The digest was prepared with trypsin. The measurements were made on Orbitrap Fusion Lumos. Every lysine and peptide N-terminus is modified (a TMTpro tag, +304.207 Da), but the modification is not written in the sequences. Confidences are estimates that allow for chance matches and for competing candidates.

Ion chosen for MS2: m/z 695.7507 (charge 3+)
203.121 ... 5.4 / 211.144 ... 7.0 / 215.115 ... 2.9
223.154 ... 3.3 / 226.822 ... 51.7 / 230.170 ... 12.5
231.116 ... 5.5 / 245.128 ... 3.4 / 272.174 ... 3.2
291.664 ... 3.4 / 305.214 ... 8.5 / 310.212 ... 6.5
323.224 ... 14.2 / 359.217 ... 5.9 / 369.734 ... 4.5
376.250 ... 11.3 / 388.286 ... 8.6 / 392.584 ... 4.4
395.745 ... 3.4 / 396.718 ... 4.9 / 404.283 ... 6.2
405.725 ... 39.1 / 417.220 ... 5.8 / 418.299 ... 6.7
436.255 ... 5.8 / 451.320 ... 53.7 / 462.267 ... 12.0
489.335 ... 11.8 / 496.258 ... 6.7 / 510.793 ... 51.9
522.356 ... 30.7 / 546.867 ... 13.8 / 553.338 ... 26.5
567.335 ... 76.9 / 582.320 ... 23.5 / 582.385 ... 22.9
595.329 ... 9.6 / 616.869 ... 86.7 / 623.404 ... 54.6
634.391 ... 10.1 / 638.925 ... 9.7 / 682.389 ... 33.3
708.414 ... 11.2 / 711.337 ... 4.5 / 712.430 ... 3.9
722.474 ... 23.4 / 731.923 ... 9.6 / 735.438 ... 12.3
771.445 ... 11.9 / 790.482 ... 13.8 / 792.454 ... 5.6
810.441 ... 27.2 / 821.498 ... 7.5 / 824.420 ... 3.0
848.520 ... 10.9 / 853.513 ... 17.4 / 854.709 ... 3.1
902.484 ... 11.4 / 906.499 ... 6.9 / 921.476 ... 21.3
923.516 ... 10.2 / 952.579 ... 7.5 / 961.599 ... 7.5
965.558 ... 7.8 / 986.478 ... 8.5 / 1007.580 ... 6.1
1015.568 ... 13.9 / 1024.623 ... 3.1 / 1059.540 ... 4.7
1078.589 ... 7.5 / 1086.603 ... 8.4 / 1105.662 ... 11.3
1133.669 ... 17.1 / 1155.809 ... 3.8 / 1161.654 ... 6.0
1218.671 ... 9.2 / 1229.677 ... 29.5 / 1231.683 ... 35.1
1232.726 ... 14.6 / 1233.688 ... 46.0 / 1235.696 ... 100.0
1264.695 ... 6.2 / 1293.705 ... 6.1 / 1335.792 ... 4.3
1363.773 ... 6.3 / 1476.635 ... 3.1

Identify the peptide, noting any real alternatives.
RFSDIPIVMVTAK (very strong)

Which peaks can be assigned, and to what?
internal-VM-CO (203.121); internal-IP (211.144); internal-VM (231.116); cleaved tag (305.214); internal-PIV (310.212); b4-H2O++ (396.718); b4++ (405.725); y1 (451.320); b5++ (462.267); b6++ (510.793); y2 (522.356); b7++ (567.335); b8++ (616.869); y3 (623.404); b9++ (682.389); y4 (722.474); b10++ (731.923); b4 (810.441); y5 (853.513); b5-NH3 (906.499); y6 (952.579); a7 (1105.662); b7 (1133.669); b8 (1232.726); b9 (1363.773)

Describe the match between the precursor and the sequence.
The calculated m/z is 695.7510, so the error is -0.5 ppm.

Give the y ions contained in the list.
y1, y2, y3, y4, y5 and y6.

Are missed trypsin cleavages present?
1 missed: after R1.

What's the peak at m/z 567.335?
Peak at m/z 567.335, assigned b7++: the first 7 residues (RFSDIPI), charge 2+.